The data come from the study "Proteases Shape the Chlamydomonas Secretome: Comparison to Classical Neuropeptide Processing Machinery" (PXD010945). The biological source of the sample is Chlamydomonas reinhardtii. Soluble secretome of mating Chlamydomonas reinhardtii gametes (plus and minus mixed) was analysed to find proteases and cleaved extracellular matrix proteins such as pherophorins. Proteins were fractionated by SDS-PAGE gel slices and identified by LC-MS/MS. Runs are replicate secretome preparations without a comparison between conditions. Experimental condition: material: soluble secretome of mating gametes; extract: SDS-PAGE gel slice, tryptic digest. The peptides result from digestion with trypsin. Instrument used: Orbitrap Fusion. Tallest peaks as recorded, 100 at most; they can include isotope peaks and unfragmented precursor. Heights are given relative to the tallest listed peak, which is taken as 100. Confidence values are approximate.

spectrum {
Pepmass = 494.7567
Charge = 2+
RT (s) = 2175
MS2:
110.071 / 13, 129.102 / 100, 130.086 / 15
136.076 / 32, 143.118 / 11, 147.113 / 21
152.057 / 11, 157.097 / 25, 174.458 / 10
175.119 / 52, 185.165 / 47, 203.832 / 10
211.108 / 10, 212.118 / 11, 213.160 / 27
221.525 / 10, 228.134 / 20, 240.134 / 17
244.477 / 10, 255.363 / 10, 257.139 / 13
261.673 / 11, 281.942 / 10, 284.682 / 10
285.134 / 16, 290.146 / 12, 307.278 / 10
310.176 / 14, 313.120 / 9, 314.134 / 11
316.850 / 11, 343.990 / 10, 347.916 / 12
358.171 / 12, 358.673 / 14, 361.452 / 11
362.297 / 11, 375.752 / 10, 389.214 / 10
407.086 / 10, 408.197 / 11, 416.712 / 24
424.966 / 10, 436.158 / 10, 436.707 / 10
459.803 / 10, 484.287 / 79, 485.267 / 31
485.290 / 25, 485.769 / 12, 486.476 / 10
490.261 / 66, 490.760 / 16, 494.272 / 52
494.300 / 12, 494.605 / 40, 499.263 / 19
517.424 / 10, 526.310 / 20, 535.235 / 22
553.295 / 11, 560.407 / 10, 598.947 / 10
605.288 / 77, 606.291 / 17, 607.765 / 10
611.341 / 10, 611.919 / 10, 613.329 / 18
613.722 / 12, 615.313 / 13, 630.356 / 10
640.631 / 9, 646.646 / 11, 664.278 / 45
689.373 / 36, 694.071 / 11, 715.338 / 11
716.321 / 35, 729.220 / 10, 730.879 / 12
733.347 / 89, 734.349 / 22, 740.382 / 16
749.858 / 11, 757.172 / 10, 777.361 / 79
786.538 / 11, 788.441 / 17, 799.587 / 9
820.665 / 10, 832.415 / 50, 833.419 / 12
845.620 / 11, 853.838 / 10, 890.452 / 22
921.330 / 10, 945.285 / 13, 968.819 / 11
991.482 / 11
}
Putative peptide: GVVQDTVDR
Certainty: 0.99
Mods: none
Theoretical neutral mass: 987.4985 Da
Precursor error: +0.3 ppm
Bonds covered: 7 of 8
Explained peaks: 129.10 = a2, 157.10 = b2, 175.12 = y1, 290.15 = y2, 358.17 = y6-H2O 2+, 389.21 = y3, 408.20 = y7-NH3 2+, 416.71 = y7 2+, 490.26 = y4, 605.29 = y5, 606.29 = y5 isotope, 715.34 = y6-H2O, 716.32 = y6-NH3, 733.35 = y6, 734.35 = y6 isotope, 832.42 = y7, 833.42 = y7 isotope